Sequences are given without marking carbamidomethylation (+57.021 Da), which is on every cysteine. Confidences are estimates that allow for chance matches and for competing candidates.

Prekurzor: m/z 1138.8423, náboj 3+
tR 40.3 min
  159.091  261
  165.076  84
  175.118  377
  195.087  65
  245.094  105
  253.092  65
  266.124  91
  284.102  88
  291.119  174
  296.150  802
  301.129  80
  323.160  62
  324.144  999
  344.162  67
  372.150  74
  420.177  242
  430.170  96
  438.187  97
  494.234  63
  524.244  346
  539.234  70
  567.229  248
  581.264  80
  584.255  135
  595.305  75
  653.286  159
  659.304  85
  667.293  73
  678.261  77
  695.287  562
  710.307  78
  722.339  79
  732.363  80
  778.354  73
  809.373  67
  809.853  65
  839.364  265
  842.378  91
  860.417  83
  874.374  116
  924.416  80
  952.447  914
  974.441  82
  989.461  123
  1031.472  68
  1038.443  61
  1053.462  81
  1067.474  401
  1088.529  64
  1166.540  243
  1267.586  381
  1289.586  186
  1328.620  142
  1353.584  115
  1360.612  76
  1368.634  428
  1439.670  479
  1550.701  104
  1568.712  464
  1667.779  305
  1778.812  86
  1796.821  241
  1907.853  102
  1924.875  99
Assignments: y1 175.118, y4 524.244, y5 653.286, y6 839.364, y7 952.447, y8 1067.474, y9 1166.540, y10 1267.586, y11 1368.634, y12 1439.670, y13 1568.712, y14 1667.779, y15 1796.821, y16 1924.875, y17 2+ 1031.472, y23 2+ 1360.612, b2 324.144, b3 438.187, b4 567.229, b5 695.287, b8 1038.443, b11 1353.584, b13 2+ 809.853, b14 2+ 874.374, y13-H2O 1550.701, y15-H2O 1778.812, y16-NH3 1907.853, y23-CH4SO 2+ 1328.620, b3-H2O 420.177, b5-NH3 678.261, b8-CH4SO 974.441, b11-CH4SO 1289.586, a2 296.150, a4 539.234, a5 667.293, int PM(+15.99) 245.094, int DH 253.092, int HQ 266.124, int WN 301.129, int PM(+15.99)V 344.162, int NEQ 372.150, int WNE 430.170, int LDHQ 494.234, int PM(+15.99)VSLD 659.304, W immonium 159.091
Best candidate: HWNEQPM(+15.99)VSLDHQEVEATTVDLWESFDR - 99%
Formula: C149H216N40O51S | Calculated monoisotopic mass: 3413.5259 Da | Matched intensity: 86% | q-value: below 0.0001 | Species: Flavobacterium johnsoniae | Order taken from the database: H1-W2, P6-V8, S9-D11, S25-D27

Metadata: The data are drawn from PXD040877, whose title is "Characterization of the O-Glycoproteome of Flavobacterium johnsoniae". The sample was taken from Flavobacterium johnsoniae UW101. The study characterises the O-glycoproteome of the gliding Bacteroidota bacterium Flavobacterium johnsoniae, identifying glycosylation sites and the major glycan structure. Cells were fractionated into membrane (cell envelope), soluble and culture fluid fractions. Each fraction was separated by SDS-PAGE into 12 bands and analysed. Proteins were cut into peptides with trypsin. Data acquired on Orbitrap Fusion Lumos.